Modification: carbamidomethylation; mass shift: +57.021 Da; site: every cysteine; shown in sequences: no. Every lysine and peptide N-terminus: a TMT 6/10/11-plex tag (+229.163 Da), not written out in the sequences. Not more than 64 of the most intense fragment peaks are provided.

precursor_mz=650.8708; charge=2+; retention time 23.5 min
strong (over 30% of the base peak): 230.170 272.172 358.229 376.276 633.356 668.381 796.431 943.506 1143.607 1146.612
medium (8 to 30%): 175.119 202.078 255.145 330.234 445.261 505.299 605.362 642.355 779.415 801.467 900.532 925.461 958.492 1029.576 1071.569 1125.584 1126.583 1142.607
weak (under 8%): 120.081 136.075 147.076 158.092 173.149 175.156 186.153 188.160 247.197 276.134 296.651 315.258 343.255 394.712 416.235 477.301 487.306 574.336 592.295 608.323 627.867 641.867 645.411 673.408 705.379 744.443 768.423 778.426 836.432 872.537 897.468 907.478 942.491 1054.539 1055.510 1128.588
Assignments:
158.092 y1-NH3
175.119 y1
230.170 intact tag
255.145 y2-NH3
272.172 y2
315.258 a1
343.255 b1
487.306 b3
574.336 b4
641.867 p-H2O(2+)
642.355 p-NH3(2+)
645.411 a5
673.408 b5
744.443 b6
796.431 y8-H2O
801.467 b7
872.537 a8
900.532 b8
958.492 y10
1029.576 b9
Putative peptide: LGSSVAGVEPR (0.90)
Chemical formula: C53[13C]4H98N15[15N]O18; Calculated monoisotopic mass: 1299.7350 Da; Mass error: -6.1 ppm; Matched intensity: 33%; Precursor neutral mass: 1299.727 Da; Termini: one end was not made by the enzyme; Stretches of unproven order: G2-S3

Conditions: The sample was taken from Chryseobacterium sp. P567. Sample conditions: strain: WX1; material: cells; time: 24 h; medium: doxycycline degradation medium. enzyme=trypsin. The spectra come from Orbitrap Exploris 480, and fragmentation was by HCD.